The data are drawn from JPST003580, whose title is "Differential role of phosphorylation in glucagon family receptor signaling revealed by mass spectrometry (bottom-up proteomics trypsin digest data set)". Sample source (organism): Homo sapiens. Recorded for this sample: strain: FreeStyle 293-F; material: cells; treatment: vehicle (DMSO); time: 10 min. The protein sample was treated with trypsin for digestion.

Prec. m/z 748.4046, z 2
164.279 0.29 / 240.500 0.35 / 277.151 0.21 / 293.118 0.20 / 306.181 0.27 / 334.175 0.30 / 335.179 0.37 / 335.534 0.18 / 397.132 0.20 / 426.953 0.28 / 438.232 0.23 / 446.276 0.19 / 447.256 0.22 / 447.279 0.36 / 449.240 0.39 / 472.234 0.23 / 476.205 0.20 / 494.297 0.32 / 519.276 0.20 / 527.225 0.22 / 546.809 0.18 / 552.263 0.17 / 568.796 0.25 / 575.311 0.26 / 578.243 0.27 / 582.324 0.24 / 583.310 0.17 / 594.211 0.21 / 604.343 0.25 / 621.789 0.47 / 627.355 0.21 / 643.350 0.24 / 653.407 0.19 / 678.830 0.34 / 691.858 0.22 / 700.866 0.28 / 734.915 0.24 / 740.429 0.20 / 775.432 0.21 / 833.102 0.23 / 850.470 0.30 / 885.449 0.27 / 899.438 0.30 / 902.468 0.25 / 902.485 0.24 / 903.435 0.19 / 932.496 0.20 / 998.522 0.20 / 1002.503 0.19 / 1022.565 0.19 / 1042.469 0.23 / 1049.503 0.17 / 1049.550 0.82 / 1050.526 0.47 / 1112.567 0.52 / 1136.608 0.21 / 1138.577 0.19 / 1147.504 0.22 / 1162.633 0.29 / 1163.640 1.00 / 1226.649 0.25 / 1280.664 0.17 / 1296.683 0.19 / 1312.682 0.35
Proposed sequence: [+57.0215]-LYLFQAQEWLK, tentative
Peaks accounted for:
ion	m/z
y8	1049.550
b8	1050.526
b2	334.175
y9	1162.633
a2	306.181
y7-NH3	885.449
y4	575.311
y7	902.468
b3	447.256
y3	446.276